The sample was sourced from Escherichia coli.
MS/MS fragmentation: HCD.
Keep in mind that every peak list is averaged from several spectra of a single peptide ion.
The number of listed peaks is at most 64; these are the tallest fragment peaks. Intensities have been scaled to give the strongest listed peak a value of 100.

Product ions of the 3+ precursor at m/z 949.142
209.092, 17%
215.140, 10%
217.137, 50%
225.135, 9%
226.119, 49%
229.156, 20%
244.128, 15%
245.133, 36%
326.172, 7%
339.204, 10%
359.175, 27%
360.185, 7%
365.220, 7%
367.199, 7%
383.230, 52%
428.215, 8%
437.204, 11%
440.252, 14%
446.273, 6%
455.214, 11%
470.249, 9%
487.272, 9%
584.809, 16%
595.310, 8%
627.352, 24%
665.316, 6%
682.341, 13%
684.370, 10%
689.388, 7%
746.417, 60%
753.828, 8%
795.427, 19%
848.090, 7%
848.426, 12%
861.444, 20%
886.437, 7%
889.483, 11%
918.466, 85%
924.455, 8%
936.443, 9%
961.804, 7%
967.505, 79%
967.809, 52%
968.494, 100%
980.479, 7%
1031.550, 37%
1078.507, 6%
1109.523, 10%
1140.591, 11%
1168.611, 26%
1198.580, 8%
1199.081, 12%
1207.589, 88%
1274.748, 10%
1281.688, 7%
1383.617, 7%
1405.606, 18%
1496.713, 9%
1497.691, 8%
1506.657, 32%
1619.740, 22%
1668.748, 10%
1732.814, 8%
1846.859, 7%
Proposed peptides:
1) MLNKPVEELNIITC(ph)HLGNGGSVSAIR, probability 0.90
Chemical formula: C118H202N35O40PS2 | Calculated mass: 2844.4027 Da | Organism: Escherichia coli
Labelled peaks:
| m/z | ion |
|---|---|
| 217.137 | a2 |
| 226.119 | int. GSV-18 |
| 244.128 | int. GSV |
| 245.133 | b2 |
| 326.172 | int. PVE |
| 359.175 | b3 |
| 360.185 | b3 13C |
| 446.273 | y4 |
| 455.214 | int. PVEE |
| 470.249 | b4-17 |
| 487.272 | b4 |
| 584.809 | b10(2+) |
| 682.341 | int. PVEELN |
| 689.388 | y7 |
| 746.417 | y8 |
| 924.455 | b8-17 |
| 1168.611 | b10 |
| 1281.688 | b11 |